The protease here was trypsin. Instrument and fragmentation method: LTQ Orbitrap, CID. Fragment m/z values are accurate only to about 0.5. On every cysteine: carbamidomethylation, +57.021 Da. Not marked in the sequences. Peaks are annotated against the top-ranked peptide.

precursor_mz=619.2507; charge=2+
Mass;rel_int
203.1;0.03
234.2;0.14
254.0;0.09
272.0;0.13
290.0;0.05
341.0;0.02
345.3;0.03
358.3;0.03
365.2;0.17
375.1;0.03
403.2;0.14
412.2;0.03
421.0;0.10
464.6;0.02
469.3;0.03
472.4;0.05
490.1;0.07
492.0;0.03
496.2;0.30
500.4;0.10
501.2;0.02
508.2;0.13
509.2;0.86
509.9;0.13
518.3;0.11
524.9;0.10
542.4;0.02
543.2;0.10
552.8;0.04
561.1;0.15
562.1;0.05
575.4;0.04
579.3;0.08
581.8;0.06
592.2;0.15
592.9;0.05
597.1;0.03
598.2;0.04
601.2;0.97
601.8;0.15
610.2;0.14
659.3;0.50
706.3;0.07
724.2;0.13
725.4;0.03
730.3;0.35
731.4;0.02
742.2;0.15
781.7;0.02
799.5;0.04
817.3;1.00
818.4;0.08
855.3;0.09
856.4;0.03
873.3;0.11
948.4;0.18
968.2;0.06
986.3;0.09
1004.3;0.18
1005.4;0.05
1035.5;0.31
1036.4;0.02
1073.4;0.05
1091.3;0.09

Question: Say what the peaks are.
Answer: [(234.2, "y2 +SK"), (365.2, "y3 +M"), (496.2, "y4 +M"), (659.3, "y5 +Y"), (730.3, "y6 +A"), (817.3, "y7 +S"), (948.4, "y8 +M"), (1035.5, "y9 +S"), (518.3, "y9++"), (203.1, "b2 +DS"), (290.0, "b3 +S"), (421.0, "b4 +M"), (508.2, "b5 +S"), (579.3, "b6 +A"), (742.2, "b7 +Y"), (873.3, "b8 +M"), (1004.3, "b9 +M"), (1091.3, "b10 +S"), (509.2, "y9-H2O++"), (552.8, "y10-H2O++"), (272.0, "b3-H2O"), (403.2, "b4-H2O"), (490.1, "b5-H2O"), (561.1, "b6-H2O"), (724.2, "b7-H2O"), (855.3, "b8-H2O"), (986.3, "b9-H2O"), (1073.4, "b10-H2O"), (610.2, "p-H2O++"), (562.1, "b6-H2O iso1"), (725.4, "b7-H2O iso1"), (731.4, "y6 iso1"), (818.4, "y7 iso1"), (856.4, "b8-H2O iso1"), (1005.4, "b9 iso1"), (1036.4, "y9 iso1")]

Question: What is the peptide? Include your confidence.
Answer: DSSMSAYMMSK, 0.99